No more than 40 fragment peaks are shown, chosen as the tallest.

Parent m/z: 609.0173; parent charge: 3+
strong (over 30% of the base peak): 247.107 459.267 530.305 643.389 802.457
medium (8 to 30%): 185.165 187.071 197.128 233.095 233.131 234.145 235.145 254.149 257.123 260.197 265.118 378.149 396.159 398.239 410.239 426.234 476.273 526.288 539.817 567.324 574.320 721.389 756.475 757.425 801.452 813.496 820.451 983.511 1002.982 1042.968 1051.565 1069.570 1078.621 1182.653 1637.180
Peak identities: y(5) 459.267; y(6) 530.305; y(7) 643.389; y(8) 756.475; y(9) 813.496; b(7) 757.425; b(11) 1069.570; b(12) 1182.653; b(11)-H2O 1051.565; b(11)-H2O 2+ 526.288; a(2) 185.165; int(AGGA) 257.123; int(KPAT) 398.239; int(PGTGL) 426.234
Peptide matches:
#1 VLM[Oxidation]KPATPGTGLIAGGAVR: 90%
PTMs: oxidation on M3 | Calculated mass: 1824.0291 Da | Bond coverage: 6 of 18 | Source protein: Small ribosomal subunit protein uS5 (rpsE, Q8KAI8) | Location: 99-117 | Residues whose order the peaks leave open: V1-T7, P8-T10, G15-R19

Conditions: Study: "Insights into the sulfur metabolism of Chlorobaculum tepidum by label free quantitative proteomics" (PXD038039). The biological source of the sample is Chlorobaculum tepidum TLS. Sample details: material: whole cell lysate; time: 40 hours post incubation. Peptides were produced with trypsin as the protease. How were the ions fragmented? By HCD.